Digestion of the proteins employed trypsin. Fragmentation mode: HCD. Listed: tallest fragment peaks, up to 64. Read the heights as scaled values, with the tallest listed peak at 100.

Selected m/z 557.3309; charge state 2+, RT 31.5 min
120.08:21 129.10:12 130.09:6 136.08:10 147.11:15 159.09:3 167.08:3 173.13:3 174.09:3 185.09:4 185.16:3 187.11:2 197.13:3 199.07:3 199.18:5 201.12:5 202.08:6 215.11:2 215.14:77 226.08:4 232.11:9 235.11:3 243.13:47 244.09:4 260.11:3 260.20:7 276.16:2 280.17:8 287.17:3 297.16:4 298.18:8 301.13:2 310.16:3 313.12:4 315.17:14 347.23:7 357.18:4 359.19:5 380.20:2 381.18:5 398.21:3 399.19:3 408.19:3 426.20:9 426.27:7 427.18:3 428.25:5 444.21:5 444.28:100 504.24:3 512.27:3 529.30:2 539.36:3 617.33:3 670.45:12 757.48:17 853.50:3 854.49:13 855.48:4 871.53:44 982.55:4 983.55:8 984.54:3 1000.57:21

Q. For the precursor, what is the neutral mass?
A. In daltons, 1112.647, from (m/z − 1.00728) × 2.

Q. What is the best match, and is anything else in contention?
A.
- IENSLLPSLK | very strong

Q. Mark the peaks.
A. [(129.10, "y(1)-H2O"), (130.09, "y(1)-NH3"), (147.11, "y(1)"), (167.08, "PS-H2O internal"), (173.13, "SL-CO internal"), (174.09, "NS-CO internal"), (185.09, "PS internal"), (201.12, "SL internal"), (202.08, "NS internal"), (215.14, "a(2)"), (226.08, "EN-H2O internal"), (243.13, "b(2)"), (244.09, "EN internal"), (260.20, "y(2)"), (280.17, "LPS-H2O internal"), (297.16, "NSL-H2O internal"), (298.18, "LPS internal"), (315.17, "NSL internal"), (347.23, "y(3)"), (357.18, "b(3)"), (426.20, "b(4)-H2O"), (426.27, "y(4)-H2O"), (427.18, "b(4)-NH3"), (428.25, "NSLL internal"), (444.21, "b(4)"), (444.28, "y(4)"), (539.36, "y(5)-H2O"), (670.45, "y(6)"), (757.48, "y(7)"), (854.49, "y(8)-NH3"), (871.53, "y(8)"), (982.55, "y(9)-H2O"), (983.55, "y(9)-NH3"), (1000.57, "y(9)")]

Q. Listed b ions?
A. b2, b3 and b4.

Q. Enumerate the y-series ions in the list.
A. y1, y2, y3, y4, y6, y7, y8 and y9.

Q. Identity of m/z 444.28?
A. What appears at m/z 444.28 is y(4), namely the last 4 residues (PSLK), charge 1+.

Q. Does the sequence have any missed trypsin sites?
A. None were missed.